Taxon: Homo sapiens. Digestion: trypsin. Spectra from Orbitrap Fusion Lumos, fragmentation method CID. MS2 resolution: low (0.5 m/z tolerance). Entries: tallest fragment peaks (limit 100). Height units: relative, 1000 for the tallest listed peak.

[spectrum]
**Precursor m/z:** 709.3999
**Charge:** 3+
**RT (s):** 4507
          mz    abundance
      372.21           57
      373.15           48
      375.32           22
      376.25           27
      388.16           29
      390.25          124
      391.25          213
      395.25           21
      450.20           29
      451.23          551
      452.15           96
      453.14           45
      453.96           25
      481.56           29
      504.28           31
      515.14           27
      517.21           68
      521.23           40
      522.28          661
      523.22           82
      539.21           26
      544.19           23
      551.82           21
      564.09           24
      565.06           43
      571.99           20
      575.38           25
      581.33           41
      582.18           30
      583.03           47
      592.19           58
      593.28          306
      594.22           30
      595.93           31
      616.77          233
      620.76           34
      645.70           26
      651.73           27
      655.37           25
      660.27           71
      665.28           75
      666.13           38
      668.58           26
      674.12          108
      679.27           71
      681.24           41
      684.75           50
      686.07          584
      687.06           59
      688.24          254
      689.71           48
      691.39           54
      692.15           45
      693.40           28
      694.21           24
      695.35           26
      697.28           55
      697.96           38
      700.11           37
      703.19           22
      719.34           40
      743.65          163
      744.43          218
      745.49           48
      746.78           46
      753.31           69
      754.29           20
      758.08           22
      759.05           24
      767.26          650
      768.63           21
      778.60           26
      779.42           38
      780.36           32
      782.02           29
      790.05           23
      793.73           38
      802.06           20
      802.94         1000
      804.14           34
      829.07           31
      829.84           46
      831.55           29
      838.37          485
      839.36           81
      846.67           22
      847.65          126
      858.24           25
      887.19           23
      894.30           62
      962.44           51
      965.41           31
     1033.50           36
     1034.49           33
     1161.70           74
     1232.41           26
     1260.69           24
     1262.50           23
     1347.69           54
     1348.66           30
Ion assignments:
* 802.94 = b12^2+
* 522.28 = y2
* 767.26 = b11^2+
* 451.23 = y1
* 838.37 = b13^2+ or y13^2+
* 593.28 = y3
* 616.77 = b9^2+
* 390.25 = y4^2+
* 674.12 = b10^2+
* 523.22 = y2 M+1
* 679.27 = b3
* 1347.69 = b10
* 962.44 = b6
* 779.42 = y4
* 1033.50 = b7
* 965.41 = y6
* 504.28 = y2-18
* 1348.66 = b10 M+1
* 594.22 = y3 M+1
Candidates:
1. [+304.2071]-FINSPVAQADWAAK[+304.2071]: 99%
Precursor error: -1.8 ppm | Intensity explained: 51% | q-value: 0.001 | From protein: Myosin-11 (MYH11, P35749) | Position in protein: 20-33 | Protein's organism: Homo sapiens | Observed mass: 2125.178 Da | Specificity: one end was not made by the enzyme